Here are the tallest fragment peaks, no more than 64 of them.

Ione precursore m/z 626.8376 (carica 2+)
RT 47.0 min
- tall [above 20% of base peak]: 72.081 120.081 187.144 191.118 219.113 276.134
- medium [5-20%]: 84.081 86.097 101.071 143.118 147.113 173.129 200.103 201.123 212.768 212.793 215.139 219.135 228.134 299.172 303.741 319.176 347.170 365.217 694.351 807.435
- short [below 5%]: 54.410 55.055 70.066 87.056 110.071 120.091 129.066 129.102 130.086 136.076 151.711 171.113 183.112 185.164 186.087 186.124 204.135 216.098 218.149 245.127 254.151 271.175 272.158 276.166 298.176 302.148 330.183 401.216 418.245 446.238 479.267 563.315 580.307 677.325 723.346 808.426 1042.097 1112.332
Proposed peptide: FAGAVINTNFAK (0.99)
Molecular formula: C58H89N15O16
Calculated mass: 1251.6612 Da
Precursor mass error: -0.4 ppm
Bond coverage: 9 of 11
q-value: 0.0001
Protein: Lipoprotein (FTRO_0060640, A0A3F3HAB5)
Residues: 198-209
Taxon: Fructobacillus tropaeoli
Precursor neutral mass: 1251.661 Da
Order not shown by the fragments: F1-A2, T8-N9
What each peak is:
72.081,immonium V
84.081,immonium K-NH3
86.097,immonium L/I
87.056,immonium N
101.071,int(AG-CO)
120.081,immonium F
129.066,int(AG)
129.102,y(1)-H2O
130.086,y(1)-NH3
143.118,int(AV-CO)
147.113,y(1)
171.113,int(AV)
191.118,a(2)
200.103,int(AGA)
201.123,y(2)-NH3
216.098,int(NT)
218.149,y(2)
219.113,b(2)
228.134,int(IN)
276.134,b(3)
299.172,int(AGAV)
319.176,a(4)
347.170,b(4)
365.217,y(3)
418.245,a(5)
446.238,b(5)
580.307,y(5)
677.325,y(6)-NH3
694.351,y(6)
807.435,y(7)

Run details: This one is from Fructobacillus tropaeoli. The sample: strain: CRL 2034; material: cell-free extract; medium: MRSf; time: 24 h growth; extract: size-exclusion chromatography selenium peak fraction, trypsin digest. Proteins were subjected to digestion with trypsin. Peptides were fragmented with HCD and the spectra were recorded on Q Exactive HF.